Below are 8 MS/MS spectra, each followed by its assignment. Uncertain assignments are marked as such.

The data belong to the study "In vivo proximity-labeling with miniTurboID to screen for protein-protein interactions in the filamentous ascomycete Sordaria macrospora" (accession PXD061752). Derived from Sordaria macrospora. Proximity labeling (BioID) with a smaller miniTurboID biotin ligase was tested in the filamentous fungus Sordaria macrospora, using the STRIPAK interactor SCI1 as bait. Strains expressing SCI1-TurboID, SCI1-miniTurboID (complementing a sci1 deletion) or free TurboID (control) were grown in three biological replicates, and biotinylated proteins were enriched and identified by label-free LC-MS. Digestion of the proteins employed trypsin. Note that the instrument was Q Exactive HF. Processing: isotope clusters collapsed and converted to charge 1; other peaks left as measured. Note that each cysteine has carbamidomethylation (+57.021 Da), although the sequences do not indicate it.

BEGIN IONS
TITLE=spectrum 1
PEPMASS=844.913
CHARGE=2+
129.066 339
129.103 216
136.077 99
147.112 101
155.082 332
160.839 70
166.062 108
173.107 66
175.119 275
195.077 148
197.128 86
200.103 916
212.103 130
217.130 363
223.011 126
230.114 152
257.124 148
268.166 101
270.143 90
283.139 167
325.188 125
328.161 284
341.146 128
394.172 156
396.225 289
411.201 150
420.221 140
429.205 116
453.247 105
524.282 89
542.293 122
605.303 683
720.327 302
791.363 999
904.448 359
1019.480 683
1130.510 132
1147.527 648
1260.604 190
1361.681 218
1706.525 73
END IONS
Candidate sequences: {"AGAQTLQDIADANSGTR": "confident, 99%"}
Fragment matches: {"129.066": "b2", "175.119": "y1", "200.103": "b3", "212.103": "internal QT-18", "230.114": "internal QT", "257.124": "internal GAQ", "328.161": "b4", "411.201": "b5-18", "420.221": "y4", "429.205": "b5", "524.282": "b6-18", "542.293": "b6", "605.303": "y6", "720.327": "y7", "791.363": "y8", "904.448": "y9", "1019.480": "y10", "1130.510": "y11-17", "1147.527": "y11", "1260.604": "y12", "1361.681": "y13"}

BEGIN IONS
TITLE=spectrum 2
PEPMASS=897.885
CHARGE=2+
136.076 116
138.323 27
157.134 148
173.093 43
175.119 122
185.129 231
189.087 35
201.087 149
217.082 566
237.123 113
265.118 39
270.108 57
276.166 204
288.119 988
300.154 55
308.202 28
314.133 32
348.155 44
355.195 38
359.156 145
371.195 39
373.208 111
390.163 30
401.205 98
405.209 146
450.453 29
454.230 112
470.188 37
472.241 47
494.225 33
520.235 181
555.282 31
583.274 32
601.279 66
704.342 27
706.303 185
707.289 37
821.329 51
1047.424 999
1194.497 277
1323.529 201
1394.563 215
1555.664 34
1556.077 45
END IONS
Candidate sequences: {"TDALAEFPEDADDETR": "confident, 99%"}
Fragment matches: {"157.134": "internal AL-28", "173.093": "internal AE-28", "175.119": "y1", "185.129": "internal AL", "189.087": "a2", "201.087": "internal AE", "217.082": "b2", "270.108": "b3-18", "276.166": "y2", "288.119": "b3", "300.154": "internal DAL", "348.155": "internal AEF", "371.195": "internal DALA", "373.208": "a4", "401.205": "b4", "405.209": "y3", "454.230": "b5-18", "472.241": "b5", "520.235": "y4", "583.274": "b6-18", "601.279": "b6", "706.303": "y6", "821.329": "y7", "1047.424": "y9", "1194.497": "y10", "1323.529": "y11", "1394.563": "y12"}

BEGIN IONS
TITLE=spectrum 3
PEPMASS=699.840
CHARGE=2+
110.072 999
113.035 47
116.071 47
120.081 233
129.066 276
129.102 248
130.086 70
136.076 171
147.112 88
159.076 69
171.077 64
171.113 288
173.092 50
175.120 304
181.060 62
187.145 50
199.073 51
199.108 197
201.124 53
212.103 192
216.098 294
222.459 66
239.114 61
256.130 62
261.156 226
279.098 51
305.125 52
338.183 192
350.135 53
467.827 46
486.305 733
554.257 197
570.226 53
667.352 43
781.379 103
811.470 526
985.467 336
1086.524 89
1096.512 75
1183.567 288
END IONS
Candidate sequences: {"TNPTGFNISEYR": "fairly confident, 90%"}
Fragment matches: {"120.081": "imm. F", "136.076": "imm. Y", "175.120": "y1", "199.073": "b2-17", "216.098": "b2", "256.130": "internal PTG", "338.183": "y2", "554.257": "y4", "667.352": "y5", "781.379": "y6", "985.467": "y8", "1086.524": "y9", "1183.567": "y10"}

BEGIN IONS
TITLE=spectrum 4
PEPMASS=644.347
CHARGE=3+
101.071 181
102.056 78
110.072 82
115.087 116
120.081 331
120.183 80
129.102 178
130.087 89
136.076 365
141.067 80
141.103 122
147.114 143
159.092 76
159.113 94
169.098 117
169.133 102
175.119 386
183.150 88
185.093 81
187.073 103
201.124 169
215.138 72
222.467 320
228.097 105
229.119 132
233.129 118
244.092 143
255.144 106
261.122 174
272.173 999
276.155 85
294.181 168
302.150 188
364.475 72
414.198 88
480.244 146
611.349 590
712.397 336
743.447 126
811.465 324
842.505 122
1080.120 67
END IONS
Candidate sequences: {"ASSPAPPVADQVVTPIEPR": "fairly confident, 90%"}
Fragment matches: {"101.071": "imm. Q", "102.056": "imm. E", "141.067": "b2-18", "175.119": "y1", "228.097": "b3-18", "255.144": "y2-17", "272.173": "y2", "294.181": "internal PPV", "414.198": "b5", "480.244": "internal PPVAD", "611.349": "y5", "712.397": "y6", "811.465": "y7"}

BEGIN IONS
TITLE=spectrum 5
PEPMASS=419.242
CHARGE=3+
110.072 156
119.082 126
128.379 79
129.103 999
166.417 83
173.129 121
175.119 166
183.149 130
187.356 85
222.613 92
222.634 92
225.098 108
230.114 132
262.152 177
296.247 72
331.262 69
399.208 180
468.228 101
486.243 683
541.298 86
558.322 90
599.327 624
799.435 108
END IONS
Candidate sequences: {"KVTQTVLSHSR": "confident, 99%"}
Fragment matches: {"110.072": "imm. H", "175.119": "y1", "225.098": "internal SH", "230.114": "internal TQ", "262.152": "y2", "399.208": "y3", "468.228": "y4-18", "486.243": "y4", "541.298": "b10^2", "558.322": "b5", "599.327": "y5", "799.435": "y7"}

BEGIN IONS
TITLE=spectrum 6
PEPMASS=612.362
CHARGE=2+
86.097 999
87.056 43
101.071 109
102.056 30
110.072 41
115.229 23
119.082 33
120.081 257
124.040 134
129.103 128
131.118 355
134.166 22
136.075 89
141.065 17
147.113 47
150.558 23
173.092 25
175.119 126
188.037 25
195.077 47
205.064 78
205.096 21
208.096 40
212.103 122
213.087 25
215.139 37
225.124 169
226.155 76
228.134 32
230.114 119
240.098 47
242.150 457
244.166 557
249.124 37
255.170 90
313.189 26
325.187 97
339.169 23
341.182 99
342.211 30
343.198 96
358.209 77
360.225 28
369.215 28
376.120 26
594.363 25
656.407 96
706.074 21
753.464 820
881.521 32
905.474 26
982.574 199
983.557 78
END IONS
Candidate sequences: {"LQTQPPGTILR": "fairly confident, 90%"}
Fragment matches: {"86.097": "imm. L/I", "101.071": "imm. Q", "175.119": "y1", "212.103": "internal QT-18", "215.139": "internal TI", "225.124": "b2-17", "230.114": "internal QT", "242.150": "b2", "325.187": "b3-18", "343.198": "b3", "369.215": "internal PGTI", "656.407": "y6", "753.464": "y7", "881.521": "y8", "982.574": "y9"}

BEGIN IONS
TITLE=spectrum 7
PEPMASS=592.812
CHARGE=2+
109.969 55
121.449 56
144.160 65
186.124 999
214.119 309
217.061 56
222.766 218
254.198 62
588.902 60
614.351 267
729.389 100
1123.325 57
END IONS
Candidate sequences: {"AAAVEEIEQPK": "tentative, 60%"}
Fragment matches: {"186.124": "a3", "214.119": "b3", "614.351": "y5"}

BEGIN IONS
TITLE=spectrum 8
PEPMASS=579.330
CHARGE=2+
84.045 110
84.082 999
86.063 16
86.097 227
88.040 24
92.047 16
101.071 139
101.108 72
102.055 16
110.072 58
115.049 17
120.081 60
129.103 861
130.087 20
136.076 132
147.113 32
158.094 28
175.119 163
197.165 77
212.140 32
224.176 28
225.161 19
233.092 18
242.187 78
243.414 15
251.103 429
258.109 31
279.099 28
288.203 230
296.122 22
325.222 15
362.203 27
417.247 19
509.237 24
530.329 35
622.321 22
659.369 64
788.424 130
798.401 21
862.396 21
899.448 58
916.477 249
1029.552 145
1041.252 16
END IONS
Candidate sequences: {"KLQEEIELR": "confident, 99%"}
Fragment matches: {"84.045": "imm. E-18", "84.082": "imm. K-17", "86.097": "imm. L/I", "101.071": "imm. Q", "101.108": "a1", "102.055": "imm. E", "158.094": "y1-17", "175.119": "y1", "224.176": "b2-18", "225.161": "b2-17", "242.187": "b2", "288.203": "y2", "362.203": "b6-18^2", "417.247": "y3", "530.329": "y4", "659.369": "y5", "788.424": "y6", "899.448": "y7-17", "916.477": "y7", "1029.552": "y8"}